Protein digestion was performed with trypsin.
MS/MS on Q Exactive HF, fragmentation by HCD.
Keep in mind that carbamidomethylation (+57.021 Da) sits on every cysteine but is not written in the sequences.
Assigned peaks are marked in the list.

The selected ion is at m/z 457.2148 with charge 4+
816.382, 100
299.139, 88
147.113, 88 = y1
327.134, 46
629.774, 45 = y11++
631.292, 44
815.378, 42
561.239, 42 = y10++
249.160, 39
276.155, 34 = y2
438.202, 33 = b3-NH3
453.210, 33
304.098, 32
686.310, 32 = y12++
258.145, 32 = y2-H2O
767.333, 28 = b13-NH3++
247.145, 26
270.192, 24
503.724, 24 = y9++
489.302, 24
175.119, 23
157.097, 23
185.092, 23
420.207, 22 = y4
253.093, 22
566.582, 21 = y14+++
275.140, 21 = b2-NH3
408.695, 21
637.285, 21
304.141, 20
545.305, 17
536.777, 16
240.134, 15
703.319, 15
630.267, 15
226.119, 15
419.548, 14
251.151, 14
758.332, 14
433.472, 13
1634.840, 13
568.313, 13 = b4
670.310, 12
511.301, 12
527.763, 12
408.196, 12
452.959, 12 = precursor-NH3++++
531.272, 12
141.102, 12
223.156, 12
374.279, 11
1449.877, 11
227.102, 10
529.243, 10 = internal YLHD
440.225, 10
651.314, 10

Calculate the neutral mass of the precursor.
In daltons, 1824.830, from (m/z − 1.00728) × 4.

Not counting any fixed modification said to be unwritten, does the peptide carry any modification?
Nope.

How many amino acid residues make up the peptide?
Residues: 15.

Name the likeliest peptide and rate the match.
- KYYLHDDREGEGSEK 99%

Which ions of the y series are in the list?
y1, y2, y4, y9, y10, y11, y12 and y14.

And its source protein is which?
Thyroid hormone receptor associated protein 3 (THRAP3, A0A3Q1NI32), residues 882 to 896.

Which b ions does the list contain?
b4.